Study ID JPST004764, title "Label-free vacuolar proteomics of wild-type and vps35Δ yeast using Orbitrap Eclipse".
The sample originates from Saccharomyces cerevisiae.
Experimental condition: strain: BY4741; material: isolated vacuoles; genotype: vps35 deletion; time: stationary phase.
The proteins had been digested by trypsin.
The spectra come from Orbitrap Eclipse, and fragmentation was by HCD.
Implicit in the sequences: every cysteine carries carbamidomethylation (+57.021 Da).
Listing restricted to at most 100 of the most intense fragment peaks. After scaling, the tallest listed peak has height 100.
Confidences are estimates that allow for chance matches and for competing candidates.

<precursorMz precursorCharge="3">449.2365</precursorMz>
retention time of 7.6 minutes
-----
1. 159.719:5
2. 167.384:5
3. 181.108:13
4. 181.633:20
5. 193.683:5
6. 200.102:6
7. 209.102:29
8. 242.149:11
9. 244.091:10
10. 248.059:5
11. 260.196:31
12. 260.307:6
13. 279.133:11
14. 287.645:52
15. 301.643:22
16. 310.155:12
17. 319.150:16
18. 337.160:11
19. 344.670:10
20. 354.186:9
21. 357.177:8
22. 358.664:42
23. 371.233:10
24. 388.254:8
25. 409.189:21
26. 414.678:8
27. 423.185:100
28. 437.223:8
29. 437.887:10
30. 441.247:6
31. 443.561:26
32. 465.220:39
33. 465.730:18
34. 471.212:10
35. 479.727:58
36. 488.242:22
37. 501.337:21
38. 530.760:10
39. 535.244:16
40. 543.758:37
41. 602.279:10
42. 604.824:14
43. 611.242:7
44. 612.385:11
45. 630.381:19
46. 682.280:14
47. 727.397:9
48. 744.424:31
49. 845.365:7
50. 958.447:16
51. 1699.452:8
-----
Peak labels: [(181.108, "a2+"), (200.102, "int AQ"), (209.102, "b2+"), (242.149, "int LQ"), (244.091, "int NE"), (260.196, "y2+"), (301.643, "b5++"), (319.150, "b3-H2O+"), (337.160, "b3+"), (357.177, "int NEL"), (358.664, "b6++"), (371.233, "y3-NH3+"), (388.254, "y3+"), (423.185, "b7++"), (437.223, "a4+"), (441.247, "y7++"), (443.561, "p-NH3+++"), (465.220, "b4+"), (471.212, "b8-NH3++"), (479.727, "b8++"), (501.337, "y4+"), (535.244, "b9-NH3++"), (543.758, "b9++"), (602.279, "b5+"), (604.824, "y10++"), (630.381, "y5+"), (727.397, "y6-NH3+"), (744.424, "y6+"), (845.365, "b7+"), (958.447, "b8+")]
Candidate: HAQQHNELQLK (confident)
Elemental formula: C57H92N20O18; Theoretical neutral mass: 1344.6898 Da; Intensity explained: 71%; Bonds covered: 9 of 10; Protein's organism: Saccharomyces cerevisiae; Neutral mass: 1344.688 Da; Residues the ladder does not order: L10-K11